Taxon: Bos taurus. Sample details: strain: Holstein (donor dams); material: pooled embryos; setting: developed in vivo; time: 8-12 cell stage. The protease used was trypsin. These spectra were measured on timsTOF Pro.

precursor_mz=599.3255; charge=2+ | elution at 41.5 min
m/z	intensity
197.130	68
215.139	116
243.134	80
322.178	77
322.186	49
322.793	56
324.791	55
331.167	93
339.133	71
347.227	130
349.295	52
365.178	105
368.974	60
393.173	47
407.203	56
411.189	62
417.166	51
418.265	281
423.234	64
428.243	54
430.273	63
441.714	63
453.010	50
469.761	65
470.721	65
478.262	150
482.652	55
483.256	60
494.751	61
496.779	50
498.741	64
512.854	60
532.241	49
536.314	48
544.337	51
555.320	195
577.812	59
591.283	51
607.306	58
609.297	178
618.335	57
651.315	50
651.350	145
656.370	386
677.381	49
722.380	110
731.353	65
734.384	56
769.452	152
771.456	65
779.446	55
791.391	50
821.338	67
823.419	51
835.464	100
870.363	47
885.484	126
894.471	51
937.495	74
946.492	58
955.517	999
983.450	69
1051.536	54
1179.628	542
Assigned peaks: [(347.227, "y3 +LSK"), (418.265, "y4 +A"), (555.320, "y5 +H"), (656.370, "y6 +T"), (769.452, "y7 +I"), (955.517, "y9 +AD"), (478.262, "y9^2"), (243.134, "b2 +EI"), (1051.536, "b10"), (411.189, "b4-H2O"), (946.492, "b9-H2O"), (215.139, "a2"), (322.186, "HAL internal"), (423.234, "ITHA internal")]
Interpretation: EIADITHALSK, 0.99
Share of listed intensity explained: 42%
Bonds covered: 7 of 10
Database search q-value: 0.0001
From protein: Rab3 GTPase-activating protein catalytic subunit (RAB3GAP1, A0A3Q1MFP2)
Location: 356-366
Protein's organism: Bos taurus
Measured neutral mass: 1196.636 Da
Order taken from the database: E1-I2, A3-D4, L9-S10